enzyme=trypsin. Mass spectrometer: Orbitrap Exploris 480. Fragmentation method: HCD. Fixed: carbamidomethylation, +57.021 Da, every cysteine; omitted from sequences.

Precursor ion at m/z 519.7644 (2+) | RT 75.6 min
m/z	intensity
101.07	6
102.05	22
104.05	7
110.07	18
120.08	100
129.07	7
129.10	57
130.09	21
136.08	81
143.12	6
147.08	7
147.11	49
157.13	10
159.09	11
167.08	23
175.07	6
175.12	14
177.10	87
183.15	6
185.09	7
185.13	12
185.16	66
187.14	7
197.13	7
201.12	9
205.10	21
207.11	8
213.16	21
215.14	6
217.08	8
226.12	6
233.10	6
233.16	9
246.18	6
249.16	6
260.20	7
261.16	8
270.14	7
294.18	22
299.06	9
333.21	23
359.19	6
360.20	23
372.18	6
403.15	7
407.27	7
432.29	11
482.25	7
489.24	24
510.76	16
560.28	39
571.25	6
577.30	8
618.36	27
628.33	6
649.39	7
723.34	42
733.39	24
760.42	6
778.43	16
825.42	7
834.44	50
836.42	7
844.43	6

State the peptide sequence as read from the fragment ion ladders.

Charge 2+ and m/z 519.7644 put the neutral mass of the precursor at 1037.514 Da.

Beginning at water plus a proton (19.018), read the y ions from the C-terminus:
y1 147.11: +128.09 = K
y2 246.18: +99.07 = V
y3 333.21: +87.03 = S
y4 432.29: +99.08 = V
y5 618.36: +186.07 = W
y6 733.39: +115.03 = D
y7 834.44: +101.05 = T
Delta (MH+ - last y): 204.08 = a gap that could be F + G

Putting the steps together: [gap 204.08]TDWVSVK. This is not a full sequence.

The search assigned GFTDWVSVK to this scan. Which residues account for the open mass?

204.08 Da is GF, whose residues add up to 204.090.
Total: 1037.518 Da calculated, 1037.514 Da from the precursor.

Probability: 0.99
What each peak is: immonium F (120.08); a2 (177.10); y1-18 (129.10); y7 (834.44); y1 (147.11); y5 (618.36); y6 (733.39); y3 (333.21); b2 (205.10); y1-17 (130.09); p-18^2 (510.76); y4 (432.29); immonium W (159.09); y8-18^2 (482.25); y2 (246.18)